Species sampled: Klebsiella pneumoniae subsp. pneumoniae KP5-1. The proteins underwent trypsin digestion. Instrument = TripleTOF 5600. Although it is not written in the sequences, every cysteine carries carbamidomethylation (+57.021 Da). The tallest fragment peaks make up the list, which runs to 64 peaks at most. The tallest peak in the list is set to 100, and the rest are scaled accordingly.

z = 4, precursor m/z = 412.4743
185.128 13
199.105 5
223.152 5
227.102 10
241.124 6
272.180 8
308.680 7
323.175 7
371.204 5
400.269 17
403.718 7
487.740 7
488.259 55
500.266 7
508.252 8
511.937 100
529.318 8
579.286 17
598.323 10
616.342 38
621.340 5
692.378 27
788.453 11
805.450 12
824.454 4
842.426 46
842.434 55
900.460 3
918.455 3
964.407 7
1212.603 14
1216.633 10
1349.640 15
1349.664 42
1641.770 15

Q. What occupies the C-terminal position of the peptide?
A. R (arginine).

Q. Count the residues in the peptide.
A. It contains 14 residues.

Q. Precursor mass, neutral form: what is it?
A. 1645.868 Da, which is the difference m/z − 1.00728 multiplied by 4.

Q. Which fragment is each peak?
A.
272.18,y2
400.27,y3
529.32,y4
616.34,y5
308.68,y5^2
842.43,y7
1212.60,y10
1349.66,y11
488.26,y12^3
511.94,y13^3
185.13,b2
692.38,b6
805.45,b7
598.32,y5-H2O
824.45,y7-H2O
788.45,b7-NH3
199.11,internal PE-CO
227.10,internal PE
508.25,internal IHQE

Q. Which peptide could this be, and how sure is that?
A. IAIHQEIPESEKPR (very high)

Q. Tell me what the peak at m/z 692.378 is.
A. The signal at m/z 692.378 is annotated b6: the first 6 residues (IAIHQE), charge 1+.